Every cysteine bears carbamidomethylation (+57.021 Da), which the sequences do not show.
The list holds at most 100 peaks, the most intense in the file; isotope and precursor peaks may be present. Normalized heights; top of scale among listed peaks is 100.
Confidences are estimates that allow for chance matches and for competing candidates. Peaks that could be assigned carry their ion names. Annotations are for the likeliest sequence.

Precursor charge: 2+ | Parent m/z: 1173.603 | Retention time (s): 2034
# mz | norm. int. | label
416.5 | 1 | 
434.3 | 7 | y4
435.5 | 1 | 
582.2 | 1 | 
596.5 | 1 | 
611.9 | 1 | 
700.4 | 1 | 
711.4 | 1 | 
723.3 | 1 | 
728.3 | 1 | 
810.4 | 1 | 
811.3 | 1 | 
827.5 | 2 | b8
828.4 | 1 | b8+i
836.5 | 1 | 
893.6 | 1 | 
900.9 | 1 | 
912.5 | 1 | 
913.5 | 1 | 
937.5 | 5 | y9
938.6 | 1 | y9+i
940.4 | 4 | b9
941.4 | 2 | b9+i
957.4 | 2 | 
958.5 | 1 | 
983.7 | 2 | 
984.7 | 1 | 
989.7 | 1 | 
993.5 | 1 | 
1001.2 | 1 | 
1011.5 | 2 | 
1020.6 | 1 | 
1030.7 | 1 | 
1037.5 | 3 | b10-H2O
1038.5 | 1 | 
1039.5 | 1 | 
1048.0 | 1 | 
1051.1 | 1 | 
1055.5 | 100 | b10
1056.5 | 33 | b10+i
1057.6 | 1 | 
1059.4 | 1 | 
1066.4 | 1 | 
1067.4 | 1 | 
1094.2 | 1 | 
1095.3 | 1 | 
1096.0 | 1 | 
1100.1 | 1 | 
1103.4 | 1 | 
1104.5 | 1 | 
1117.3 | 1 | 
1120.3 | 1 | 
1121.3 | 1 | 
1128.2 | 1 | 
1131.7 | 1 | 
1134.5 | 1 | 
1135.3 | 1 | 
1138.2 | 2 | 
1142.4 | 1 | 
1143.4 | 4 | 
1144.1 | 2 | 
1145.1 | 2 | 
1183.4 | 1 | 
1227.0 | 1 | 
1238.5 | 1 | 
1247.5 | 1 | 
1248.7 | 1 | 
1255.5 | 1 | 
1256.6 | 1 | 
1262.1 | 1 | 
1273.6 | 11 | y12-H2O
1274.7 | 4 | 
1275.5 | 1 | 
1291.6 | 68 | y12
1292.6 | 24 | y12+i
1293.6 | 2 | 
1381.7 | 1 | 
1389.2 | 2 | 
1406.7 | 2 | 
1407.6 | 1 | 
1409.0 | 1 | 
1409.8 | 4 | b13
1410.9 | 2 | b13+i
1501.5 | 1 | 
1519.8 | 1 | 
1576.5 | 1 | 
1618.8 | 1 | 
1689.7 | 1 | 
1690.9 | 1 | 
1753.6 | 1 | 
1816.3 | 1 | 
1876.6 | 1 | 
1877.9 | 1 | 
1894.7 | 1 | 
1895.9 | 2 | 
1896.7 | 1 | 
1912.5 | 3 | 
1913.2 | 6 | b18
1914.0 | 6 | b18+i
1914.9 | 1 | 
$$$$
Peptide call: AREATQAVLDKPETLSSDASTR [good]
Modifications: none; Monoisotopic mass: 2345.1823 Da; Intensity explained: 75%; Bonds covered: 5 of 21; Termini: one end was not made by the enzyme

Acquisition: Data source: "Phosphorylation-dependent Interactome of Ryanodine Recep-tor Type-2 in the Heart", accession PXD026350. Sample organism: Mus musculus. Sample conditions: material: heart ventricle lysate. Digestion was done with trypsin. Precursors were fragmented using CID; instrument: LTQ Orbitrap Discovery. Fragment masses are of low resolution, good to about 0.5 m/z.